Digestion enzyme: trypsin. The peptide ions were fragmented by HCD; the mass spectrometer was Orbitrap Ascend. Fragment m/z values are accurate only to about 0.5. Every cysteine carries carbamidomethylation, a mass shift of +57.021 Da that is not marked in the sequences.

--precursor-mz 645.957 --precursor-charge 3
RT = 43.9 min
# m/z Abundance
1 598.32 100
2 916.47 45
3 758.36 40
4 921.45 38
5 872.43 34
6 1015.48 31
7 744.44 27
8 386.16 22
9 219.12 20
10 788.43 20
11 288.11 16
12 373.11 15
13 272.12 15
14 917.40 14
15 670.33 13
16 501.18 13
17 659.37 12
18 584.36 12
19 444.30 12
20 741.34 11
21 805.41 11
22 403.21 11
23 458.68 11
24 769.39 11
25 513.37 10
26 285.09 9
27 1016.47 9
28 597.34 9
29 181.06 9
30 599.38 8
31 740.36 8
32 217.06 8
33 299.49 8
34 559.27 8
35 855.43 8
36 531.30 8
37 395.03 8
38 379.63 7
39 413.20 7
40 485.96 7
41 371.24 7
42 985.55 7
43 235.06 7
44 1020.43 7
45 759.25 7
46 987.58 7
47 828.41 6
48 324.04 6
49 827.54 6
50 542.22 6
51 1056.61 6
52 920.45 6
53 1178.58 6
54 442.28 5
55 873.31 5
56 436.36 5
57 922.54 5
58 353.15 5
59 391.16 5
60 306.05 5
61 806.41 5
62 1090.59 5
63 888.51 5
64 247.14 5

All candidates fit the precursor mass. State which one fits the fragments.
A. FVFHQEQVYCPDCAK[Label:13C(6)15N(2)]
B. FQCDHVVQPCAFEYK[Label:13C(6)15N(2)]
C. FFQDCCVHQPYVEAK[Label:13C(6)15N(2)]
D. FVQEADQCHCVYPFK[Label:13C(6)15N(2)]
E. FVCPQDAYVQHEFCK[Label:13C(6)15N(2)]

Choice A (FVFHQEQVYCPDCAK[Label:13C(6)15N(2)]). How many b and y ions does each candidate match? 18 for A, 3 for B, 2 for C, 3 for D and 2 for E.

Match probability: 99%
Matched peaks:
386.16	y3
501.18	y4
598.32	y5
758.36	y6
921.45	y7
1020.43	y8
597.34	y14³⁺
247.14	b2
531.30	b4
659.37	b5
788.43	b6
916.47	b7
458.68	b7²⁺
1015.48	b8
1178.58	b9
740.36	y6-H2O
741.34	y6-NH3
513.37	b4-H2O
219.12	a2
599.38	y5 M+1
759.25	y6 M+1
917.40	b7 M+1
922.54	y7 M+1
1016.47	b8 M+1